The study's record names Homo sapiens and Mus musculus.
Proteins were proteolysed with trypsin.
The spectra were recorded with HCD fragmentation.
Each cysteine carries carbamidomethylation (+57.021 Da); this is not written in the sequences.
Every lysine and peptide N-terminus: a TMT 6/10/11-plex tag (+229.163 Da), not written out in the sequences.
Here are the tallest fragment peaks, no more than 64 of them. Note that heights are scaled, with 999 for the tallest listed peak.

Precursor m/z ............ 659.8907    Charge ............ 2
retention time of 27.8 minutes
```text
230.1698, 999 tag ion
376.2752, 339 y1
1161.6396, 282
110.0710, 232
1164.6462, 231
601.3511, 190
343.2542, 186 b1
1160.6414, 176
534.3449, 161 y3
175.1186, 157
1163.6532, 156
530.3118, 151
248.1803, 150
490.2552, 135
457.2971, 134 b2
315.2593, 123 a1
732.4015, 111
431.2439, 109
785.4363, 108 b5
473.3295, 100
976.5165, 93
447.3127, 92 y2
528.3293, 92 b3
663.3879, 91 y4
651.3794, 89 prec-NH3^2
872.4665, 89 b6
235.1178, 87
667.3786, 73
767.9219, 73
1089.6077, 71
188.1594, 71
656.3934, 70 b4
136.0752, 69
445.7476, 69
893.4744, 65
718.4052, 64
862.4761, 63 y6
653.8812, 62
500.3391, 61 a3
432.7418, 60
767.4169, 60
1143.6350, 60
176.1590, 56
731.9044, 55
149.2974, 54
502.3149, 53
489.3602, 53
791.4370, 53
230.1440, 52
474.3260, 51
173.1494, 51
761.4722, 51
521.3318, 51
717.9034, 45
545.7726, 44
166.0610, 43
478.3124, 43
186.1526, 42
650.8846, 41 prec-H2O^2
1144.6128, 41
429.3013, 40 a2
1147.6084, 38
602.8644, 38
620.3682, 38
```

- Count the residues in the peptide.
  Its length is 8 residues.

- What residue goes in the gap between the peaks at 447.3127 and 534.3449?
  That is a gap of 87.0322, so it matches serine (S) (residue mass 87.0320).

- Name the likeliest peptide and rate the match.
  LNAQESAK (prob. 99%)

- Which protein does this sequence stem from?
  Staphylococcal nuclease domain-containing protein 1 (SND1, Q7KZF4, Homo sapiens), residues 879 to 886; number of other genes with the same peptide: 1.